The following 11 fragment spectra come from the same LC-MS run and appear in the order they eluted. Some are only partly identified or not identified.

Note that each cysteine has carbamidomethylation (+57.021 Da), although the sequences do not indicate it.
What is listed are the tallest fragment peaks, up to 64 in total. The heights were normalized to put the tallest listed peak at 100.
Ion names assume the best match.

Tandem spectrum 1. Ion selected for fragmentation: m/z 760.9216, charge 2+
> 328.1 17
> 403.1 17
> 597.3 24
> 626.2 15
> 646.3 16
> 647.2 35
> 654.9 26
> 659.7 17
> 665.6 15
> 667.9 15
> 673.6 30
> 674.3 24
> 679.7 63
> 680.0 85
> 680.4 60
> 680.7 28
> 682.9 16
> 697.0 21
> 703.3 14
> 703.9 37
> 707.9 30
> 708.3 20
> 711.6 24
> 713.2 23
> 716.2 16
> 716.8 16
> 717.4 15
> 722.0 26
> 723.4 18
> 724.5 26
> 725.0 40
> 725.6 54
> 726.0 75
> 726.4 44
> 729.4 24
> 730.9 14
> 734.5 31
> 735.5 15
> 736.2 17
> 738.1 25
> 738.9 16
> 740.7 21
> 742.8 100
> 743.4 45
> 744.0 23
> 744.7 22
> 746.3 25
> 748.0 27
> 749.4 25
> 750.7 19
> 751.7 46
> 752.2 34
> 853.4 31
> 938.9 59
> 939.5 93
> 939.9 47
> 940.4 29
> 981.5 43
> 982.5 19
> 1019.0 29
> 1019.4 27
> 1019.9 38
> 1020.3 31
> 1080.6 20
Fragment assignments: y(6) (724.5); y(7) +E (853.4); y(8) +K (981.5); y(9) +V (1080.6); y(10)^2 +L (597.3); y(11)^2 +D (654.9); y(12)^2 +I (711.6); b(3) +VID (328.1); precursor-H2O^2 (751.7); y(8) isotope (982.5)
Proposed peptide: VIDLVKEYNAQTK 0.90

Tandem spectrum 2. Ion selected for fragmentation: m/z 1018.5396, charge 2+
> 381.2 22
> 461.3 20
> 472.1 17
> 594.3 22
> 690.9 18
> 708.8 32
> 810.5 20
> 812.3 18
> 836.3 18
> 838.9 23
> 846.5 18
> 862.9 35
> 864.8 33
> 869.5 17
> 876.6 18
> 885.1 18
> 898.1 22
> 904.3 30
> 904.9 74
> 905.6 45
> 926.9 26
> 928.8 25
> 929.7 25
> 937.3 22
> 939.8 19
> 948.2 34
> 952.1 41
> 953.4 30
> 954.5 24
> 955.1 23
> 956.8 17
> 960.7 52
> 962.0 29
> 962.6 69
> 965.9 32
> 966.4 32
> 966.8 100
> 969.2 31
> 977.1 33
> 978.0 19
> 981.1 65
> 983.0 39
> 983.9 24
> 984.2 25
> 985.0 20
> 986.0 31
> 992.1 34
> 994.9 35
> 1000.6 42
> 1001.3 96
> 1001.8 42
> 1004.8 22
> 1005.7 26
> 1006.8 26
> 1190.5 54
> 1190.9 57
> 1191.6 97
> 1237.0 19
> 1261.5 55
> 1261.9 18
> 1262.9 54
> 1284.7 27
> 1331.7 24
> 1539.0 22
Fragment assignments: y(3) +YAK (381.2); y(5) +NV (594.3); y(7) +IE (836.3); y(10) +PEK (1190.9); y(11) +A (1261.5); y(17)^2 (962.0); b(8) (846.5)
Proposed peptide: LAQGEYIAPEKIENVYAK 0.90

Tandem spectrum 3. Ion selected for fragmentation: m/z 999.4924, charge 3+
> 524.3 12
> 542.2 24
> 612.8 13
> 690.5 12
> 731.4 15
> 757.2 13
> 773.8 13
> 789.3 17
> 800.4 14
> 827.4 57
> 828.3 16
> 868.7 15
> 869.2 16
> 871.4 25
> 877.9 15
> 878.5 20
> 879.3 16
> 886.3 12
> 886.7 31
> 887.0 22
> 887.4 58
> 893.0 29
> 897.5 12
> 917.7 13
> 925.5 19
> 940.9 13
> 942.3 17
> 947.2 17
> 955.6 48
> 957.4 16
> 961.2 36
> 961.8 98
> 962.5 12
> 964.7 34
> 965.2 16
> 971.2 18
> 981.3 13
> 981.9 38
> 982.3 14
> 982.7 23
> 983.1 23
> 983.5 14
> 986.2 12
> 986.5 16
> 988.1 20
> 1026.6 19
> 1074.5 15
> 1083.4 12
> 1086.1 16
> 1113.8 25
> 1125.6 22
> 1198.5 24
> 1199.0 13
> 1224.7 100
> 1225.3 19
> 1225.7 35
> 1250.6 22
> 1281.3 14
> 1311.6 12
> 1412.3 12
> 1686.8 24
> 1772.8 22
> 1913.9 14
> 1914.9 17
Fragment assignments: y(4) (524.3); y(7) +SSE (827.4); y(8) +Q (955.6); y(9) +K (1083.4); y(10) +D (1198.5); y(11) +I (1311.6); y(13)^2 +SN (757.2); y(15) +PY (1772.8); y(15)^2 (886.7); y(17)^2 +VV (986.2); y(25)^3 (961.2); b(7) (800.4); b(8) +P (897.5); b(9) +E (1026.6); b(10) +V (1125.6); b(11) +V (1224.7); b(11)^2 (612.8); b(17) (1913.9); b(17)^2 (957.4); y(15)-H2O^2 (877.9); y(7) isotope (828.3); b(17) isotope (1914.9)
Proposed peptide: DLTVNTRPEVVPYSNIDKQSSESFDR 0.90

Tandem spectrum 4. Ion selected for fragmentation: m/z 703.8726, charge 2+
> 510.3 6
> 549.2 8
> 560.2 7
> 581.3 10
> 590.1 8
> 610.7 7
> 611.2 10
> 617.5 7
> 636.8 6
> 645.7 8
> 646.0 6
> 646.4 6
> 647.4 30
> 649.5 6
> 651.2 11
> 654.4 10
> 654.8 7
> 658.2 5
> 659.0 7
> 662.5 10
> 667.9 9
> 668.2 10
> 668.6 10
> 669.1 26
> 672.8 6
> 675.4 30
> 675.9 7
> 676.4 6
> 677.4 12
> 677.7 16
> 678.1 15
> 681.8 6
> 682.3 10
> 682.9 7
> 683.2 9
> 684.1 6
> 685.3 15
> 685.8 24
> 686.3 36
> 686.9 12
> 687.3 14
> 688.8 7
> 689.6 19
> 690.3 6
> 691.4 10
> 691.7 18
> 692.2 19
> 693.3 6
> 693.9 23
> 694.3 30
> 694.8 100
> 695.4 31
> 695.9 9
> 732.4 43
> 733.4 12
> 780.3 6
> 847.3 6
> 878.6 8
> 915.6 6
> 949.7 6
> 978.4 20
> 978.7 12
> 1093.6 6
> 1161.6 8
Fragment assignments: y(6) (732.4); y(8) +MD (978.4); y(11)^2 +SNK (654.4); b(5) (560.2); b(6) +D (675.4); b(10) (1161.6); y(5)-H2O (617.5); b(6)-NH3 (658.2); precursor-H2O^2 (694.8); y(6) isotope (733.4)
Proposed peptide: VSNKMDPFELVK 0.99
Protein: Phospho-2-dehydro-3-deoxyheptonate aldolase 1, chloroplastic (DHS1, P29976); Organism: Arabidopsis thaliana

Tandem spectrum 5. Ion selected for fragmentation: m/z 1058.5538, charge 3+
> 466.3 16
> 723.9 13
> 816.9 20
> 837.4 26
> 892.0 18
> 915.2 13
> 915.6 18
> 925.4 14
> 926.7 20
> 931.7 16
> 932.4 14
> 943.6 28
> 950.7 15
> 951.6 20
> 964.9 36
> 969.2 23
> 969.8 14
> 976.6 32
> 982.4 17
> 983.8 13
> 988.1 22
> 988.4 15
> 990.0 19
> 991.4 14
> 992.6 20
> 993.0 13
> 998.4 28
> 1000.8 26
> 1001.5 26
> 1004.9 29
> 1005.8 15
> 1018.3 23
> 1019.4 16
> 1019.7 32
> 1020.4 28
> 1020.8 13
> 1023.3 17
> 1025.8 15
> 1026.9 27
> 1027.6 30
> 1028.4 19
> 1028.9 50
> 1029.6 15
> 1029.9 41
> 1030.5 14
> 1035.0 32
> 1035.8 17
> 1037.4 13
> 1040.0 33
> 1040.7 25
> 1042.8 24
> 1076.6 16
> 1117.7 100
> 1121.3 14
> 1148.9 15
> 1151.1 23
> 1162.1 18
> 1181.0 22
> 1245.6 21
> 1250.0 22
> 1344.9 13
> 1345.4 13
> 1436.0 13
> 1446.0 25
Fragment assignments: y(4) (466.3); y(11) (1117.7); y(13) +VQ (1344.9); y(31)^3 (1035.0); b(10) (1019.7); b(11) +G (1076.6); b(17)^2 (837.4); b(19)^2 +GV (915.6); b(20)^2 +V (964.9); b(21)^2 +Q (1028.9); b(10)-H2O (1001.5)
Proposed peptide: AGSSTEQDDKGKGSPVEGVVQPGALVTLPPPR 0.90

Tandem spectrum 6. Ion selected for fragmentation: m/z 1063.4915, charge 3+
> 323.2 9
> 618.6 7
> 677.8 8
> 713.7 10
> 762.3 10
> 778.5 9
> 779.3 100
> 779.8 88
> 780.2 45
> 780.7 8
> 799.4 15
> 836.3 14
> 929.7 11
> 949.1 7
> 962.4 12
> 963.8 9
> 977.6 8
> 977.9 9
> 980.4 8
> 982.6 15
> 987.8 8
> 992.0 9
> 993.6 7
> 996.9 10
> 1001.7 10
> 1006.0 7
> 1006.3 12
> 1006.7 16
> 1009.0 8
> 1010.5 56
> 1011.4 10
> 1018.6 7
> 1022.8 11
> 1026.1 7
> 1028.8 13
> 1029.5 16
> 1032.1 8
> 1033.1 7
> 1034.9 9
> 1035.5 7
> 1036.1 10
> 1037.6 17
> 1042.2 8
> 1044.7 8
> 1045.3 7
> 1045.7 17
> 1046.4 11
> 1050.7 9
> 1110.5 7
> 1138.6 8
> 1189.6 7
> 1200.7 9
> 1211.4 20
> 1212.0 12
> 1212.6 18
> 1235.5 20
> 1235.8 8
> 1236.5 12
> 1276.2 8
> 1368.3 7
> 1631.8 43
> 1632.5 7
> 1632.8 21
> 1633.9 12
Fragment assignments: y(10) (1010.5); y(12) +PQ (1235.5); y(12)^2 (618.6); y(15)^2 +PPQ (779.3); y(22)^2 (1211.4); b(15) (1631.8); b(18)^2 +PPQ (977.9); b(19)^2 +P (1026.1); y(10)-NH3 (993.6); y(18)-H2O^2 (982.6); y(20)-H2O^2 (1110.5); b(12)-H2O (1189.6); y(11) or b(21)^2 (1138.6); y(10) isotope (1011.4)
Proposed peptide: QQPPAGSTPSQQFYNPPQPQPSMYDGAGGR 0.60; something else 0.40

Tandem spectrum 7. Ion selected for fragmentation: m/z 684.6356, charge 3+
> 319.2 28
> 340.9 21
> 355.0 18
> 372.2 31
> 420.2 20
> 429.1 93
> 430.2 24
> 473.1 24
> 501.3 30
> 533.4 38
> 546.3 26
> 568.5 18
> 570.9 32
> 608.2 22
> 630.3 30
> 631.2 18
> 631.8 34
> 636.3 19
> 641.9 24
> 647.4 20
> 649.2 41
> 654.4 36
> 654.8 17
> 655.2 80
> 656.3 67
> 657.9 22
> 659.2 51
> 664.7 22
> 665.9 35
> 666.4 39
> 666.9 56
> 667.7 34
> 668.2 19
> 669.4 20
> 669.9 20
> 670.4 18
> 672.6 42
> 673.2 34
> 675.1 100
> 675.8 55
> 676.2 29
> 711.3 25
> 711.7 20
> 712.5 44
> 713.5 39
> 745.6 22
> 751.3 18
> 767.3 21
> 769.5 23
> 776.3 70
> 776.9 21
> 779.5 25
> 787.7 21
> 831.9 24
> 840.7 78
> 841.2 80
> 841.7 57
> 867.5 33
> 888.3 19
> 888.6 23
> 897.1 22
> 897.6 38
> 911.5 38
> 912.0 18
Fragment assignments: y(3) +GSR (319.2); y(4) +T (420.2); y(5) +I (533.4); y(13)^2 (647.4); y(14)^2 +E (711.7); y(15)^2 +E (776.3); y(16)^2 +E (841.2); y(17)^2 +I (897.6); b(3) +(+42.01)-SEI (372.2); b(4) +E (501.3); b(5) +E (630.3); b(7) +EE (888.3); b(16)^2 (867.5)
Proposed peptide: (+42.01)-SEIEEEEEEGSASAITGSR 0.99

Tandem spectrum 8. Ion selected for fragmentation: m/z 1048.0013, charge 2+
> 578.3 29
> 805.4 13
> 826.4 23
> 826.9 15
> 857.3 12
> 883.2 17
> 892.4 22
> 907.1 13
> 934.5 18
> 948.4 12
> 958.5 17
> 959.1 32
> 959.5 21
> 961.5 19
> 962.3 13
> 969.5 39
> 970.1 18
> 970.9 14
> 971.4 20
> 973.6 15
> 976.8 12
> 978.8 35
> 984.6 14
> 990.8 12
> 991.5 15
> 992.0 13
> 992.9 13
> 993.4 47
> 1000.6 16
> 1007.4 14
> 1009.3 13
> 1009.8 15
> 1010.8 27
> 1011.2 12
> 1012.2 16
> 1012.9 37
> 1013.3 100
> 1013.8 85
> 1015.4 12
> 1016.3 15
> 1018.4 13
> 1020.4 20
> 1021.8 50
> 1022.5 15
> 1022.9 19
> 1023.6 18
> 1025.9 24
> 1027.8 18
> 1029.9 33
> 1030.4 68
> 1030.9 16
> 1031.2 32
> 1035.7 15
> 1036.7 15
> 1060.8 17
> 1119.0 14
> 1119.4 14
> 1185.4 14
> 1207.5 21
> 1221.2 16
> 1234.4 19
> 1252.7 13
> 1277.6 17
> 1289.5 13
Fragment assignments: y(6) (578.3); y(8) +NL (805.4); y(9) +S (892.4); y(10) +T (993.4); y(17)^2 (826.9); b(9) (958.5); b(10) +G (1015.4); b(8)-H2O (826.4)
Proposed peptide: (+42.01)-SSLLNSSINGSTSNLSDGSGR 0.90

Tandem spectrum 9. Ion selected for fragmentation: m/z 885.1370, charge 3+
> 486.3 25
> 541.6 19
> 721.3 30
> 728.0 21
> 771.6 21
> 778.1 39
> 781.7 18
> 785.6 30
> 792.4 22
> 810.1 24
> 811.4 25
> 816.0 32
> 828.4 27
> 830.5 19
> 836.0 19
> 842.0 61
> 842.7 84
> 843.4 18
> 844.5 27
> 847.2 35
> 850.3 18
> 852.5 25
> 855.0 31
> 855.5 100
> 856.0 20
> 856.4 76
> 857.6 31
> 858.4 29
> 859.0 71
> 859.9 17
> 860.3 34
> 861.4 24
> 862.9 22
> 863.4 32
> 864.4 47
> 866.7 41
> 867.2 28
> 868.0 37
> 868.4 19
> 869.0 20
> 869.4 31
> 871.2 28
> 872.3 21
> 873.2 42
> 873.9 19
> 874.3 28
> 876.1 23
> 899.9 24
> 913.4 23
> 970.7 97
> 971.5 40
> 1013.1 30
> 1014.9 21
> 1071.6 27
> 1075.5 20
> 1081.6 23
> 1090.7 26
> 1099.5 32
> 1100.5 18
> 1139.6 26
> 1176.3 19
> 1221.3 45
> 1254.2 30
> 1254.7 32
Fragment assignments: y(8) (855.5); y(9) +D (970.7); y(10) +E (1099.5); y(13)^2 +IEL (728.0); y(14)^2 +E (792.4); y(18)^2 (1013.1); y(23)^3 (847.2); b(8) (828.4); b(13)^2 (721.3); b(15)^2 +LE (842.0); b(16)^2 +D (899.9); b(8)-NH3 (811.4); y(16)^2 or a(9) (913.4); y(9) isotope (971.5); y(10) isotope (1100.5)
Proposed peptide: IVNDGETVLKEIELEDPLENVGVK selected as M+1 0.75; something else 0.25

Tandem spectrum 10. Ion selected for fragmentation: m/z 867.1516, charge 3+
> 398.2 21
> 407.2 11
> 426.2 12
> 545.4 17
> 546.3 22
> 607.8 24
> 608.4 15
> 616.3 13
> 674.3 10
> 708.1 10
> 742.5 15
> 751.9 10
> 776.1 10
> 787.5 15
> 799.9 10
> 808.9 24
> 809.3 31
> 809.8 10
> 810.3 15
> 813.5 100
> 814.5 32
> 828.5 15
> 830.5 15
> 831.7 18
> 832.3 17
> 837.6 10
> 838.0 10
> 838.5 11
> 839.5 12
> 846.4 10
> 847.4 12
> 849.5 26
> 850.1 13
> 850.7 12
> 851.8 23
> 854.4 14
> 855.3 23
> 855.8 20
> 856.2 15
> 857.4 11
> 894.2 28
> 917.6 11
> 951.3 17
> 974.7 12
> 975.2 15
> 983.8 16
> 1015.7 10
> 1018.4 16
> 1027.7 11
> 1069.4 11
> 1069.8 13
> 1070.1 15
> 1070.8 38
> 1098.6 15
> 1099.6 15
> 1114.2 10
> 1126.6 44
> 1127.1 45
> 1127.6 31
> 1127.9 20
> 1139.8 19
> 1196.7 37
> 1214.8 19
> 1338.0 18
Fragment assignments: y(5) (546.3); y(8) +PAV (813.5); y(11) +DLG (1098.6); y(17)^2 (849.5); b(6) (674.3); b(7) +L (787.5); b(9) +DL (1015.7); b(14)^2 (751.9); b(15)^2 +D (809.3); b(17)^2 +LG (894.2); b(20)^2 +PAV (1027.7); b(10)-NH3 (1126.6); b(14)-H2O^2 (742.5); y(8) isotope (814.5)
Proposed peptide: VAKDFLLDLQSGTLDLGPAVTALNK 0.90

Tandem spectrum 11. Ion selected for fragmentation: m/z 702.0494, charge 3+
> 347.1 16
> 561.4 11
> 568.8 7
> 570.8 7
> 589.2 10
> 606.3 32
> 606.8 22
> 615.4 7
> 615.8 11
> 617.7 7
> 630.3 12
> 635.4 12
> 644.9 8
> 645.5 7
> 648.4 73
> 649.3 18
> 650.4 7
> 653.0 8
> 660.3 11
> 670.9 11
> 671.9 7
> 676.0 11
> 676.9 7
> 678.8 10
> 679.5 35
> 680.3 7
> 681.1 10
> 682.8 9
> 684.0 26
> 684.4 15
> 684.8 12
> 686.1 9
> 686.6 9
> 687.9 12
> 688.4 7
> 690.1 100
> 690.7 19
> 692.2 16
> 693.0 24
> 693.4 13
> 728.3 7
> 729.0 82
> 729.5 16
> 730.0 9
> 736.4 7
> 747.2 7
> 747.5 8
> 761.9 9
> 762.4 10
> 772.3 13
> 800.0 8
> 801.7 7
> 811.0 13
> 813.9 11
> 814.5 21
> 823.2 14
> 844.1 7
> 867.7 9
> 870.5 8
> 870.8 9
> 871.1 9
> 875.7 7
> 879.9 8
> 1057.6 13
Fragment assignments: y(3) +DGR (347.1); y(5) +TL (561.4); y(6) +S (648.4); y(7) +V (747.5); b(7) (736.4); b(10) +TGY (1057.6); b(12)^2 +TA (615.4); b(13)^2 +Q (679.5); b(14)^2 +V (729.0); b(16)^2 +ST (823.2); y(6)-H2O (630.3); b(11)-H2O^2 (570.8); b(17)-H2O^2 (870.5); y(11)^2 or b(12)-H2O^2 (606.3); y(6) isotope (649.3)
Proposed peptide: IPLVEALTGYTAQVSTLDGR 0.90

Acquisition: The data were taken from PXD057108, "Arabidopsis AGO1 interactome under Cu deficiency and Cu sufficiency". organism=Arabidopsis thaliana. The study searches for proteins interacting with ARGONAUTE 1 (AGO1) in Arabidopsis seedlings grown under copper deficiency or copper sufficiency. Twin-Strep-tagged AGO1 complexes from independent transgenic lines were affinity purified and identified by tandem MS, with a TST-GFP line as a control for nonspecific binding. Conditions of this sample: strain: Col-0; material: seedlings; time: 12 days growth; extract: Strep-Tactin affinity purification of TST-AGO1 complexes. The protease here was trypsin. Precursors were fragmented using CID; instrument: Orbitrap Fusion. Low-resolution MS/MS; allow 0.5 m/z on fragment masses.